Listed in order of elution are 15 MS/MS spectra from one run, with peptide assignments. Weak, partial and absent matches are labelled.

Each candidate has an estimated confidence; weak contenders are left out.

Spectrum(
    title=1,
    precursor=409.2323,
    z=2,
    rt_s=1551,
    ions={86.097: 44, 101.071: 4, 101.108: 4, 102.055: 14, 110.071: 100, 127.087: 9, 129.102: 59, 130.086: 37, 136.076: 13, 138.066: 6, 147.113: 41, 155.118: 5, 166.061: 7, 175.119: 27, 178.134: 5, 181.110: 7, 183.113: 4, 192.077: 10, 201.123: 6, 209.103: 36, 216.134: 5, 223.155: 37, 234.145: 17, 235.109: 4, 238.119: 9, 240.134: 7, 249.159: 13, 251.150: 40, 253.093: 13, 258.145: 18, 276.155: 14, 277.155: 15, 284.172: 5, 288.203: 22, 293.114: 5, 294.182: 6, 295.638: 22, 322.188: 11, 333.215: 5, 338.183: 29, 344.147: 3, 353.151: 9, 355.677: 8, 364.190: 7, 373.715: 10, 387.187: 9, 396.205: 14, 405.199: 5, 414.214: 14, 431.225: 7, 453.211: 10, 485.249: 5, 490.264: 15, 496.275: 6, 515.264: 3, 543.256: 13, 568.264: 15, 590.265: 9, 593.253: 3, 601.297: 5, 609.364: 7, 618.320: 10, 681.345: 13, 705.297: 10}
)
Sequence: AHIYVSK - 99%
Mods: none; Monoisotopic mass: 816.4494 Da; Source protein: Alpha-amylase (A0A8R2DKI0); Protein's organism: Bombyx mori; Measured neutral mass: 816.450 Da
Interpreted peaks: {"110.071": "imm(H)", "129.102": "y1-H2O", "86.097": "imm(L/I)", "147.113": "y1", "130.086": "y1-NH3", "209.103": "b2", "234.145": "y2", "414.214": "internal HIY", "136.076": "imm(Y)", "322.188": "b3", "373.715": "y6²⁺", "181.110": "a2", "609.364": "y5", "496.275": "y4", "333.215": "y3", "216.134": "y2-H2O", "485.249": "b4", "101.108": "imm(K)"}

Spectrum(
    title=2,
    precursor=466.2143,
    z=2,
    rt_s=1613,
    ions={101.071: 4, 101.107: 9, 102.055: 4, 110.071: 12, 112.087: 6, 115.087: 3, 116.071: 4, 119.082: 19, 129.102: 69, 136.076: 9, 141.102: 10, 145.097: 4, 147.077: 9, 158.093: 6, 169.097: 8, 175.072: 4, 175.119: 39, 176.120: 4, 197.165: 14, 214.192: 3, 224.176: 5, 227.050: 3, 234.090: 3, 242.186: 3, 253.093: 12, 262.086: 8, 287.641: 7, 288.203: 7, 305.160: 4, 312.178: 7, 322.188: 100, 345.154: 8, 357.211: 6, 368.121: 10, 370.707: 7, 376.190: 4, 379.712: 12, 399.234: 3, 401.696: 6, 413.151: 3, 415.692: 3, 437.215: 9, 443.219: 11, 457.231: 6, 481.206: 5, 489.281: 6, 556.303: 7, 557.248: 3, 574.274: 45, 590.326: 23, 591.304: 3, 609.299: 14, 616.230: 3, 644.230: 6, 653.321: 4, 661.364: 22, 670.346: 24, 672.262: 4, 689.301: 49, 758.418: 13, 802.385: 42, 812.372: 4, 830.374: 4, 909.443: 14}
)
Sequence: TC[Carbamidomethyl]NLMHR - 99%
Mods: carbamidomethylation on C2; Monoisotopic mass: 930.4164 Da; Source protein: Ecdysteroid 22-phosphate (eck, Q0PCR8); Protein's organism: Bombyx mori; Measured neutral mass: 930.414 Da
Interpreted peaks: {"175.119": "y1", "670.346": "y5", "110.071": "imm(H)", "443.219": "y3", "262.086": "b2", "312.178": "y2", "556.303": "y4", "158.093": "y1-NH3", "112.087": "imm(R-NH3)", "653.321": "y5-NH3", "830.374": "y6", "176.120": "y1 iso1", "415.692": "y6²⁺", "234.090": "a2"}

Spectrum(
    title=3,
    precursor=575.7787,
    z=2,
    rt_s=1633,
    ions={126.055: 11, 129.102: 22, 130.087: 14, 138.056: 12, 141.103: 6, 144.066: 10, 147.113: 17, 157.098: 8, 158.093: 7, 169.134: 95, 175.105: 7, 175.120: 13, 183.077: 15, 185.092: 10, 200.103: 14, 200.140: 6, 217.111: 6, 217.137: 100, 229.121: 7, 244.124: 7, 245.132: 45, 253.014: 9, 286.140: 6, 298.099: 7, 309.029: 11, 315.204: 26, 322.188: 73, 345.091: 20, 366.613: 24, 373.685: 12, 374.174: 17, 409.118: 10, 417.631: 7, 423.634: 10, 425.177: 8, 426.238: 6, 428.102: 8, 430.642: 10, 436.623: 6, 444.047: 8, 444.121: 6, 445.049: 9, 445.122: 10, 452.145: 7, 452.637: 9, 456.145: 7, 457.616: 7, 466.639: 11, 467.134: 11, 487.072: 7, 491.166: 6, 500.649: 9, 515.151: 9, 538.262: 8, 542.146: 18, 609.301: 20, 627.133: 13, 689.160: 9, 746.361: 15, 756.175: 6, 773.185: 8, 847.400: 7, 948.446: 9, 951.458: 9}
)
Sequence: TTTTHATDFR - 99%
Mods: none; Monoisotopic mass: 1149.5415 Da; Source protein: Uncharacterized protein (A0A8R1WLM5); Protein's organism: Bombyx mori; Measured neutral mass: 1149.543 Da
Interpreted peaks: {"322.188": "y2", "609.301": "y5", "746.361": "y6", "175.120": "y1", "373.685": "y6²⁺", "185.092": "b2-H2O", "948.446": "y8", "538.262": "y4", "158.093": "y1-NH3", "175.105": "a2", "847.400": "y7", "286.140": "b3-H2O"}

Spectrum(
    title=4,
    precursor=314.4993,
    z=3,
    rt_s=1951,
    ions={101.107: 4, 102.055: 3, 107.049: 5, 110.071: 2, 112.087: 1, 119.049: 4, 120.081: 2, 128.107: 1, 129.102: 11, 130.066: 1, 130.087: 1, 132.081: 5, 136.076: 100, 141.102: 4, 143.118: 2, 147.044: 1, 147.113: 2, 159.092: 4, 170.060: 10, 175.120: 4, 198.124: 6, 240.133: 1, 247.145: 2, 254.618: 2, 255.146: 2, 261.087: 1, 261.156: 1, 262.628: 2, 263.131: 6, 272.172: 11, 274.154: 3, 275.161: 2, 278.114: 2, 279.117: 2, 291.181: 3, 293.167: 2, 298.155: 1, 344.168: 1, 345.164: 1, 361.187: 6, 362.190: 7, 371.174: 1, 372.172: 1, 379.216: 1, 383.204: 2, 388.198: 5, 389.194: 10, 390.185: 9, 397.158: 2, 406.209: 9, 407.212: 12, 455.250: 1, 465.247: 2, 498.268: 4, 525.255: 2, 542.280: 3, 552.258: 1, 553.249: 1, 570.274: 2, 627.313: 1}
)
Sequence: WKEPEPR - 90%
Mods: none; Monoisotopic mass: 940.4767 Da; Measured neutral mass: 940.476 Da
Interpreted peaks: {"272.172": "y2", "498.268": "y4", "175.120": "y1", "101.107": "imm(K)", "159.092": "imm(W)", "102.055": "imm(E)", "383.204": "y3-H2O", "262.628": "b4-NH3²⁺", "255.146": "y2-NH3", "112.087": "imm(R-NH3)", "627.313": "y5", "298.155": "b2-NH3"}

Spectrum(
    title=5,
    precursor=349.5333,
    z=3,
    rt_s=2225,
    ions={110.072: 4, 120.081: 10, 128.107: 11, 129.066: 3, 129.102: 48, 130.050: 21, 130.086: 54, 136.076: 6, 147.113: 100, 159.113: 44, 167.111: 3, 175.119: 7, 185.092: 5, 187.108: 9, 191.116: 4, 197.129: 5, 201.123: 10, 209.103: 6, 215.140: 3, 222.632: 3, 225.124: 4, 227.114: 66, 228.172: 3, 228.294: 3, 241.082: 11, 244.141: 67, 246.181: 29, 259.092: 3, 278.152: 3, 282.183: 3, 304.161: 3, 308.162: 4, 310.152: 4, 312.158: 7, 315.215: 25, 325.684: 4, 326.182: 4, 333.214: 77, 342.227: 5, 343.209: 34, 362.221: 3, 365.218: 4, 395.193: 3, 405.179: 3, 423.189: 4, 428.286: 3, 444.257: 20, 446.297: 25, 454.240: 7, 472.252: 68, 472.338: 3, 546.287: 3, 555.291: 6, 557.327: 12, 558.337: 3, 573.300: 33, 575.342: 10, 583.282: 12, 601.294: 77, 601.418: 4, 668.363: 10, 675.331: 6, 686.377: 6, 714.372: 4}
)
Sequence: SRVEELSVK - 99%
Mods: none; Monoisotopic mass: 1045.5768 Da; Measured neutral mass: 1045.578 Da
Interpreted peaks: {"147.113": "y1", "601.294": "b5", "333.214": "y3", "472.252": "b4", "244.141": "b2", "227.114": "b2-NH3", "130.086": "y1-NH3", "129.102": "y1-H2O", "159.113": "internal SV-CO", "343.209": "b3", "573.300": "a5", "246.181": "y2", "315.215": "a3", "446.297": "y4", "444.257": "a4", "583.282": "b5-H2O", "557.327": "y5-H2O", "241.082": "internal EE-H2O", "575.342": "y5", "201.123": "internal LS", "187.108": "internal SV", "454.240": "b4-H2O", "686.377": "y6-H2O", "714.372": "b6", "326.182": "b3-NH3", "167.111": "y3²⁺", "228.172": "y2-H2O", "428.286": "y4-H2O", "259.092": "internal EE", "215.140": "y4-NH3²⁺"}

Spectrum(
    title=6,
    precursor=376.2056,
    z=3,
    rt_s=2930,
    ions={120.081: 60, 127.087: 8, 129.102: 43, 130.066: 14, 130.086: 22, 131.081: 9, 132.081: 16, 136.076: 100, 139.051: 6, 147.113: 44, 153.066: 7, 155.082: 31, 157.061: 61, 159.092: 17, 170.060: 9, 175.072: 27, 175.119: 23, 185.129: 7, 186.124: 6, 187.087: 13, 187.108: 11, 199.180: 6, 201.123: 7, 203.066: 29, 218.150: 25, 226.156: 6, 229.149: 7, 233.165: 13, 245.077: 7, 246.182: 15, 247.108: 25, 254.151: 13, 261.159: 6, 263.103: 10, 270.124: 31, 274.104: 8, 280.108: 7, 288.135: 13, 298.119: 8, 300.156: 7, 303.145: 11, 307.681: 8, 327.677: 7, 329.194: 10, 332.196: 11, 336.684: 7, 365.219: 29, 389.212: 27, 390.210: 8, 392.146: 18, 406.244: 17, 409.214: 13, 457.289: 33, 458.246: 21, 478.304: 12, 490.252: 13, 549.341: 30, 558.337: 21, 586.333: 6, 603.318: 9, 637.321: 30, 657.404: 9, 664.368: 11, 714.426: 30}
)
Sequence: EWPGVTPGRK - 99%
Mods: none; Monoisotopic mass: 1125.5931 Da; Measured neutral mass: 1125.595 Da
Interpreted peaks: {"147.113": "y1", "129.102": "y1-H2O", "457.289": "y4", "714.426": "y7", "130.086": "y1-NH3", "558.337": "y5", "406.244": "y8²⁺", "159.092": "imm(W)", "288.135": "a2", "657.404": "y6", "298.119": "b2-H2O", "229.149": "y4²⁺"}

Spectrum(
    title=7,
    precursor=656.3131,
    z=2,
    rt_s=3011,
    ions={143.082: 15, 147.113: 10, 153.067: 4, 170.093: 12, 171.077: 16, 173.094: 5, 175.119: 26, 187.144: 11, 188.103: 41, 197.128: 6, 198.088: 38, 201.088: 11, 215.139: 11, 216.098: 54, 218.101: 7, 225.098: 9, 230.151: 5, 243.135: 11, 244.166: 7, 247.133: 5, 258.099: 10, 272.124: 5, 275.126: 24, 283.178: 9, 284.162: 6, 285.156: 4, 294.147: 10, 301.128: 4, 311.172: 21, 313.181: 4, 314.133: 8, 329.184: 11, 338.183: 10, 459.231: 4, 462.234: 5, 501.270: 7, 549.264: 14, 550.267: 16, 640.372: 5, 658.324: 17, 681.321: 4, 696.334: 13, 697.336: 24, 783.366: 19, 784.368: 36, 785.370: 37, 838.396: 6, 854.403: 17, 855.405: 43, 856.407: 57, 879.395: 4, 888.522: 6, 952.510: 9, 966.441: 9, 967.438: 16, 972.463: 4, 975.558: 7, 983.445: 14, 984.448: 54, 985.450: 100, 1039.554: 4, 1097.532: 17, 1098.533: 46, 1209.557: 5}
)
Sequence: NTIEASFSSAER - 99%
Mods: none; Monoisotopic mass: 1310.6103 Da; Measured neutral mass: 1310.612 Da
Interpreted peaks: {"216.098": "b2", "188.103": "a2", "198.088": "b2-H2O", "175.119": "y1", "311.172": "b3-H2O", "783.366": "y7", "854.403": "y8", "549.264": "y5", "983.445": "y9", "696.334": "y6", "329.184": "b3", "462.234": "y4"}

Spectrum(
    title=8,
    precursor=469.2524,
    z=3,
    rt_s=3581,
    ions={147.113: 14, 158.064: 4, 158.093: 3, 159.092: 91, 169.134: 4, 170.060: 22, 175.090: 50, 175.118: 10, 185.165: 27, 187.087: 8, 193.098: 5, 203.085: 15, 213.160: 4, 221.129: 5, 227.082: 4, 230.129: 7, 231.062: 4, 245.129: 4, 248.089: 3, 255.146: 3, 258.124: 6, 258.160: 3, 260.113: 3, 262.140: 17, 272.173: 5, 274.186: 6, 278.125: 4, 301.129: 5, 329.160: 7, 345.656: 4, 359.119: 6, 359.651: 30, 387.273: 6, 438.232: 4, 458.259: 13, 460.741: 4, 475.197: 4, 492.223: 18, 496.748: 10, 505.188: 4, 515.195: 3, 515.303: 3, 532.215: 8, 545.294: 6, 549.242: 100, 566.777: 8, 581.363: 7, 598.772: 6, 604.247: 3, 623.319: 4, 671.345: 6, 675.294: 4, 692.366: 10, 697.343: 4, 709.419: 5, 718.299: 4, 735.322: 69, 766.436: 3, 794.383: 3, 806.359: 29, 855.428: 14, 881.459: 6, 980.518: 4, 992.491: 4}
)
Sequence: KIIC[Carbamidomethyl]PPGMAYGAK - 55%
Measured neutral mass: 1404.735 Da
Interpreted peaks: {"147.113": "y1", "709.419": "b6", "697.343": "y7", "169.134": "b3-H2O²⁺", "438.232": "y4", "766.436": "b7", "794.383": "y8", "515.303": "b4"}

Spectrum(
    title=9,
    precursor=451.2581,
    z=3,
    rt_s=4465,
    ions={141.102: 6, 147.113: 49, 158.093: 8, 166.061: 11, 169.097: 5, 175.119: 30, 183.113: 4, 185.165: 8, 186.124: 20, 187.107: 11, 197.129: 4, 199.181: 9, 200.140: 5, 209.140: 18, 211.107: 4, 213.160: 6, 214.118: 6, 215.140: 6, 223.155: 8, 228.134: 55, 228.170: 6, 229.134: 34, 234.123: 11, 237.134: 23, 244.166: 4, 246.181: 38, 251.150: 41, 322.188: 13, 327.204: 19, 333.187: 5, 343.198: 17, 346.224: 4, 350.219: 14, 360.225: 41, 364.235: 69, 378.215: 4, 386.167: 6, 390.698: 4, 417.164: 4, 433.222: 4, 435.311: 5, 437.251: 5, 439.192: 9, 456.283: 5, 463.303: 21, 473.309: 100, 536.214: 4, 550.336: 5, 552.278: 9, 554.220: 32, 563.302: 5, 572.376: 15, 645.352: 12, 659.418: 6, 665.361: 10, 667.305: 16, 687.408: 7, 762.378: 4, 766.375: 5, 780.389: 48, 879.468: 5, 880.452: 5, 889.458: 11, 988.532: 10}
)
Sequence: ILHVSDDVLNVK - 99%
Mods: none; Monoisotopic mass: 1350.7507 Da; Source protein: B3/B4 tRNA-binding domain-containing protein (A0A8R1WIQ6); Protein's organism: Bombyx mori; Measured neutral mass: 1350.752 Da
Interpreted peaks: {"473.309": "y4", "364.235": "b3", "228.134": "internal LN", "147.113": "y1", "780.389": "b7", "360.225": "y3", "251.150": "internal LH", "246.181": "y2", "237.134": "internal HV", "463.303": "b4", "186.124": "internal NV-CO", "327.204": "internal VLN", "209.140": "internal HV-CO", "343.198": "y3-NH3", "572.376": "y5", "350.219": "internal LHV", "187.107": "internal VS", "889.458": "y8", "665.361": "b6", "988.532": "y9", "199.181": "a2", "439.192": "internal HVSD", "223.155": "internal LH-CO", "185.165": "internal VL-CO", "687.408": "y6", "214.118": "internal NV", "213.160": "internal VL", "228.170": "y2-H2O", "169.097": "internal VS-H2O", "563.302": "y10²⁺", "435.311": "a4", "333.187": "b6²⁺", "437.251": "internal LHVS", "456.283": "y4-NH3", "200.140": "internal LN-CO", "550.336": "b5", "417.164": "internal VSDD", "346.224": "b3-H2O", "390.698": "b7²⁺", "762.378": "b7-H2O"}

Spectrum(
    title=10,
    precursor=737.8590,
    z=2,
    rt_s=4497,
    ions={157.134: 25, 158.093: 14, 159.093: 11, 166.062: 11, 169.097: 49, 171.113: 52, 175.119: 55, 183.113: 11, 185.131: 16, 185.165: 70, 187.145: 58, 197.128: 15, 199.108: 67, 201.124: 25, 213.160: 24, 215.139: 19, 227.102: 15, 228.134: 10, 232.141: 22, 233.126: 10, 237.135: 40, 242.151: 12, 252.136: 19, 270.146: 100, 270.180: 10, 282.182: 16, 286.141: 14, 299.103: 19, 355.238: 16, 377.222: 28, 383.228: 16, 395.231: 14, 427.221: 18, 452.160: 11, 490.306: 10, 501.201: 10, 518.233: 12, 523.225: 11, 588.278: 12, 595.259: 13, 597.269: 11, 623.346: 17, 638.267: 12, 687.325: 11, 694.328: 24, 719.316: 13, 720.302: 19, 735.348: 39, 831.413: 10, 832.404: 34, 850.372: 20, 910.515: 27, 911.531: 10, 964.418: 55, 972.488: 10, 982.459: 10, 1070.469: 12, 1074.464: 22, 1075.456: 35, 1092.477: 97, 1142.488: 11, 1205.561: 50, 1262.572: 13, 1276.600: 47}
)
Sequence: TPAIQNDFSYYR - 90%
Mods: none; Monoisotopic mass: 1473.6888 Da; Source protein: CYRIA/CYRIB Rac1 binding domain-containing protein (A0A8R2ATZ4); Protein's organism: Bombyx mori; Measured neutral mass: 1473.703 Da
Interpreted peaks: {"270.146": "b3", "1092.477": "y8", "199.108": "b2", "175.119": "y1", "964.418": "y7", "171.113": "a2", "1205.561": "y9", "169.097": "internal PA", "1276.600": "y10", "735.348": "y5", "1075.456": "y8-NH3", "1074.464": "y8-H2O", "850.372": "y6", "252.136": "b3-H2O", "383.228": "b4", "282.182": "internal PAI", "355.238": "a4", "158.093": "y1-NH3", "242.151": "a3", "588.278": "y4", "687.325": "y11²⁺"}

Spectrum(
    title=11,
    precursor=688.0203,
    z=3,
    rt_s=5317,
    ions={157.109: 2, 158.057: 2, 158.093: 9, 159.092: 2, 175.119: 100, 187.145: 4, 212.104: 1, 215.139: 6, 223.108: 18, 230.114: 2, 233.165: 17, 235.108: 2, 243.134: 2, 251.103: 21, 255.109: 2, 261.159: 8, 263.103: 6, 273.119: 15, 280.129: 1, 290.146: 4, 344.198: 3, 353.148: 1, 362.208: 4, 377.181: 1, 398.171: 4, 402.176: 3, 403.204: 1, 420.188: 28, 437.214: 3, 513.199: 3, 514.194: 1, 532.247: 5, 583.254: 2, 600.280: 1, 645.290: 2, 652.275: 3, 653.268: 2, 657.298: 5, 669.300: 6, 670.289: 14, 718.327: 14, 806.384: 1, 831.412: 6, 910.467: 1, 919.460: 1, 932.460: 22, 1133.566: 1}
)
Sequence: IETETNLKDVLSNMNVNK - 90%
Mods: none; Monoisotopic mass: 2061.0412 Da; Measured neutral mass: 2061.039 Da
Interpreted peaks: {"261.159": "y2", "215.139": "a2", "243.134": "b2", "806.384": "y7", "1133.566": "y10", "910.467": "y16²⁺"}

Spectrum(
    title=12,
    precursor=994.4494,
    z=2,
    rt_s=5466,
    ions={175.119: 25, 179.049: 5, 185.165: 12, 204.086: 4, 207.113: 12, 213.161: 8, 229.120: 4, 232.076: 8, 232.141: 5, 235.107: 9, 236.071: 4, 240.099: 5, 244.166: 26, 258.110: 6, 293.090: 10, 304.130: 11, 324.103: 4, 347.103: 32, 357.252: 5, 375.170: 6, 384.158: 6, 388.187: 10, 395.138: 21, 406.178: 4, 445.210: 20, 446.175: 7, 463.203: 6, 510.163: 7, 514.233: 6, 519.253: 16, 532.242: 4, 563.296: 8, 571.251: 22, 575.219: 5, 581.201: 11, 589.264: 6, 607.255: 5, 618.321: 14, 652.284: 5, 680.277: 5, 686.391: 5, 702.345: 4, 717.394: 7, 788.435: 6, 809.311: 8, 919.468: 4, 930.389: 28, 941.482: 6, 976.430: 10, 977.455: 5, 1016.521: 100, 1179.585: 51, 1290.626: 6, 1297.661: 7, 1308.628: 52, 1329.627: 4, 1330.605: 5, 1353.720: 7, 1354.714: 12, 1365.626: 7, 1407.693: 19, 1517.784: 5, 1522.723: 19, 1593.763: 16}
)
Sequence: AYC[Carbamidomethyl]ADVEYPMAVVGTADR - 99%
Mods: carbamidomethylation on C3; Monoisotopic mass: 1986.8815 Da; Source protein: mRNA export protein (692969, Q2F5M2); Protein's organism: Bombyx mori; Measured neutral mass: 1986.884 Da
Interpreted peaks: {"1016.521": "y10", "1308.628": "y12", "1179.585": "y11", "347.103": "internal C[Carbamidomethyl]AD", "175.119": "y1", "395.138": "b3", "445.210": "y4-NH3", "1407.693": "y13", "1522.723": "y14", "1593.763": "y15", "519.253": "y5", "618.321": "y6", "207.113": "a2", "581.201": "b5", "235.107": "b2", "809.311": "b7", "232.076": "internal C[Carbamidomethyl]A", "510.163": "internal YC[Carbamidomethyl]AD", "717.394": "y7", "788.435": "y8", "463.203": "internal YPMA", "1290.626": "y12-H2O", "680.277": "b6", "324.103": "internal YC[Carbamidomethyl]", "919.468": "y9", "229.120": "internal VE"}

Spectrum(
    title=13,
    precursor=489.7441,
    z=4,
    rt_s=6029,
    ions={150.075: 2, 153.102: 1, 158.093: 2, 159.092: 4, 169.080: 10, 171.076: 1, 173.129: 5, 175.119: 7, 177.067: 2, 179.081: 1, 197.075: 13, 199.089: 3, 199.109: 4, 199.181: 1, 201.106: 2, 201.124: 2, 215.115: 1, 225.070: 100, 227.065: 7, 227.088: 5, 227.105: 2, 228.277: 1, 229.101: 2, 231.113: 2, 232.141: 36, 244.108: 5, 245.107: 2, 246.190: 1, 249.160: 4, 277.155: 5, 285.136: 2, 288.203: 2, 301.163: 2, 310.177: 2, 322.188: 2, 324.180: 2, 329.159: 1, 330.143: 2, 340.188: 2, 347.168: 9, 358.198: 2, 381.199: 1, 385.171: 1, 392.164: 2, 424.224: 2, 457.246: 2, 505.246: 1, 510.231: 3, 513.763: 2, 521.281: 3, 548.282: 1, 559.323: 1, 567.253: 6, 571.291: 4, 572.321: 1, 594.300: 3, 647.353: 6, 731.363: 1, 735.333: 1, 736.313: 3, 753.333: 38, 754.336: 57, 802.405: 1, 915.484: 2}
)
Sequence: YLFPMYPELAHHFYK - 90%
Mods: none; Monoisotopic mass: 1954.9440 Da; Measured neutral mass: 1954.947 Da
Interpreted peaks: {"277.155": "b2", "249.160": "a2", "571.291": "y9²⁺", "594.300": "y4", "521.281": "b4", "424.224": "b3", "915.484": "y7", "310.177": "y2", "513.763": "y8-H2O²⁺", "457.246": "y3", "802.405": "y6", "731.363": "y5", "381.199": "y9³⁺"}

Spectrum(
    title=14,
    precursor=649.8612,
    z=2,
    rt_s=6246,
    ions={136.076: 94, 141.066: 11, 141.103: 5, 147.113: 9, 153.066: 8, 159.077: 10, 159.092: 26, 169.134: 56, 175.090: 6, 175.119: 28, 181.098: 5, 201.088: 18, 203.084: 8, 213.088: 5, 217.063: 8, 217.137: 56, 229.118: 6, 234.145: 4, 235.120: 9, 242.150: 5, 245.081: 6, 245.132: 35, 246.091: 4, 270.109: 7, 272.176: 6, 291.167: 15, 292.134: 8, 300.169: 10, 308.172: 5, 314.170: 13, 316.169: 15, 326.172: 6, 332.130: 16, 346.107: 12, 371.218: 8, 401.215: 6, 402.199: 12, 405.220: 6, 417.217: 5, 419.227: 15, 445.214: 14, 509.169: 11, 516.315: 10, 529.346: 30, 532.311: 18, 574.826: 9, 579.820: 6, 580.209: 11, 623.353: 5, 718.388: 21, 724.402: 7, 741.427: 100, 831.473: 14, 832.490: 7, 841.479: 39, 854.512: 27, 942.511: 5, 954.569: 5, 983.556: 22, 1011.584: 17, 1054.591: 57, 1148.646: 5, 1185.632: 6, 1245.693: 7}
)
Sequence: LMAELPDLLQR - 99%
Mods: none; Monoisotopic mass: 1297.7064 Da; Source protein: BRO1 domain-containing protein (A0A8R1WH06); Protein's organism: Bombyx mori; Measured neutral mass: 1297.708 Da
Interpreted peaks: {"741.427": "y6", "1054.591": "y9", "217.137": "a2", "245.132": "b2", "529.346": "y4", "175.119": "y1", "854.512": "y7", "983.556": "y8", "201.088": "internal AE", "332.130": "internal MAE", "316.169": "b3", "445.214": "b4", "314.170": "internal AEL", "203.084": "internal MA", "371.218": "y6²⁺", "724.402": "y6-NH3", "326.172": "internal LPD", "229.118": "internal DL", "175.090": "internal MA-CO", "1185.632": "y10", "417.217": "a4", "242.150": "internal LQ", "213.088": "internal PD"}
Further peaks fit a co-eluting peptide: GTEDIVSPHGIPLDLLDR, 3+, precursor 649.68. Ions: b2 159.077, y4 516.315, y7 841.479, y8 954.569, y9 1011.584, y10 1148.646, y11 1245.693

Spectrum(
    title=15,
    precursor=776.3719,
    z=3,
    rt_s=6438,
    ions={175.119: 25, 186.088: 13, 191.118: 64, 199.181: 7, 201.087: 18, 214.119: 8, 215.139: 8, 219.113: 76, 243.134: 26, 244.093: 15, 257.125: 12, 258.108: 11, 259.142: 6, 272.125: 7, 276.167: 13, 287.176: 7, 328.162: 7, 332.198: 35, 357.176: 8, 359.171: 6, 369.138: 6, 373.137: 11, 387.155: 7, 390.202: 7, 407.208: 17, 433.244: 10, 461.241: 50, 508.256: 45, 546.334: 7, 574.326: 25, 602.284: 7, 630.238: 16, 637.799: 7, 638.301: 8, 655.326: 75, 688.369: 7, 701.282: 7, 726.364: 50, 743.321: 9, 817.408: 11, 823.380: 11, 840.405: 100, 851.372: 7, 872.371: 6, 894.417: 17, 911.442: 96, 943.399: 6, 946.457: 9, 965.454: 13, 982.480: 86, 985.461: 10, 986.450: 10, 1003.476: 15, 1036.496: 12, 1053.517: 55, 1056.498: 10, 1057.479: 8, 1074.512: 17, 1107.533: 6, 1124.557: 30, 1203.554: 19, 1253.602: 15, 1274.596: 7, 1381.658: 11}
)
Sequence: AFIEINEEGAEAAAANAFTMTR - 99%
Mods: none; Monoisotopic mass: 2326.0900 Da; Measured neutral mass: 2326.094 Da
Interpreted peaks: {"840.405": "y7", "911.442": "y8", "982.480": "y9", "219.113": "b2", "655.326": "y5", "191.118": "a2", "1053.517": "y10", "461.241": "b4", "726.364": "y6", "508.256": "y4", "332.198": "b3", "1124.557": "y11", "243.134": "internal IE", "175.119": "y1", "574.326": "b5", "1203.554": "b11", "201.087": "internal AE", "1074.512": "b10", "407.208": "y3", "894.417": "y8-NH3", "1003.476": "b9", "1253.602": "y12", "244.093": "internal NE", "965.454": "y9-NH3", "276.167": "y2", "186.088": "internal AN", "257.125": "internal AAN", "1036.496": "y10-NH3", "258.108": "internal EGA", "373.137": "internal NEE", "1381.658": "y14", "817.408": "b7", "823.380": "y7-NH3", "985.461": "b9-H2O", "986.450": "b9-NH3", "433.244": "a4", "1056.498": "b10-H2O", "946.457": "b8", "215.139": "internal IE-CO", "357.176": "internal EIN", "1057.479": "b10-NH3", "638.301": "y5-NH3", "214.119": "internal AAA", "387.155": "internal EEGA", "390.202": "internal FIE", "272.125": "internal AEA", "328.162": "y5²⁺", "688.369": "b6", "546.334": "a5", "1274.596": "b12", "259.142": "y2-NH3", "1107.533": "y11-NH3"}

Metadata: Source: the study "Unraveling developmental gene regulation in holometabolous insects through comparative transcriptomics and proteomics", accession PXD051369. This one is from Bombyx mori. Sample conditions: material: whole animal; time: egg, freshly laid (white); stage: egg. Protease used: trypsin. Instrument: Orbitrap Exploris 480; fragmentation: HCD.